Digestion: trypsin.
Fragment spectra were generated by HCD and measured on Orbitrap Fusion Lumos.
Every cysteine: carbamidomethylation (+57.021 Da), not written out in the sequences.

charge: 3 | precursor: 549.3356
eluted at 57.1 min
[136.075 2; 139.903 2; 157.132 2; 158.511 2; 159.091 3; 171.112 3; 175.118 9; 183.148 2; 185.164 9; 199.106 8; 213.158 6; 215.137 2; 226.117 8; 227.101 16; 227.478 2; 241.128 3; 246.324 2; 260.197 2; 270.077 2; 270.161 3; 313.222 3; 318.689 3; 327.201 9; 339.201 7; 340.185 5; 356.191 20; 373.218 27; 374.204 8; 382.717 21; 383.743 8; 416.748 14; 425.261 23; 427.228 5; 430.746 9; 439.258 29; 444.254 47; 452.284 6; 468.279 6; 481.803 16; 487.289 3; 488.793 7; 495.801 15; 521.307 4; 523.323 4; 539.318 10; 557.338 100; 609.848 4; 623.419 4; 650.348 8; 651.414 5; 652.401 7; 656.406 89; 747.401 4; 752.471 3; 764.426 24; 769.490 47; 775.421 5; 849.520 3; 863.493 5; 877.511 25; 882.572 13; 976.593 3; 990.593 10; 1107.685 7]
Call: PELKAPQILVLAPTR (prob. 99%)
Elemental formula: C76H132N20O20
Calculated monoisotopic mass: 1644.9927 Da
Matched intensity: 80%
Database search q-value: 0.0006
Neutral mass: 1644.985 Da
Peptide ends: one end was not made by the enzyme
Peak annotations:
[136.075 2 (unassigned); 139.903 2 (unassigned); 157.132 2 (unassigned); 158.511 2 (unassigned); 159.091 3 (unassigned); 171.112 3 (unassigned); 175.118 9 (y1); 183.148 2 (unassigned); 185.164 9 (LV-CO internal); 199.106 8 (a2); 213.158 6 (LV internal); 215.137 2 (unassigned); 226.117 8 (PQ internal); 227.101 16 (b2); 227.478 2 (unassigned); 241.128 3 (unassigned); 246.324 2 (unassigned); 260.197 2 (unassigned); 270.077 2 (unassigned); 270.161 3 (b5^2+); 313.222 3 (LKA internal); 318.689 3 (b6^2+); 327.201 9 (unassigned); 339.201 7 (PQI internal); 340.185 5 (b3); 356.191 20 (y3-NH3); 373.218 27 (y3); 374.204 8 (b7-NH3^2+); 382.717 21 (b7^2+); 383.743 8 (unassigned); 416.748 14 (unassigned); 425.261 23 (unassigned); 427.228 5 (y4-NH3); 430.746 9 (b8-NH3^2+); 439.258 29 (b8^2+); 444.254 47 (y4); 452.284 6 (PQIL internal); 468.279 6 (b4); 481.803 16 (unassigned); 487.289 3 (b9-NH3^2+); 488.793 7 (unassigned); 495.801 15 (b9^2+); 521.307 4 (b5-H2O); 523.323 4 (unassigned); 539.318 10 (b5); 557.338 100 (y5); 609.848 4 (unassigned); 623.419 4 (unassigned); 650.348 8 (unassigned); 651.414 5 (unassigned); 652.401 7 (unassigned); 656.406 89 (y6); 747.401 4 (b7-NH3); 752.471 3 (unassigned); 764.426 24 (b7); 769.490 47 (y7); 775.421 5 (unassigned); 849.520 3 (a8); 863.493 5 (unassigned); 877.511 25 (b8); 882.572 13 (y8); 976.593 3 (unassigned); 990.593 10 (b9); 1107.685 7 (y10)]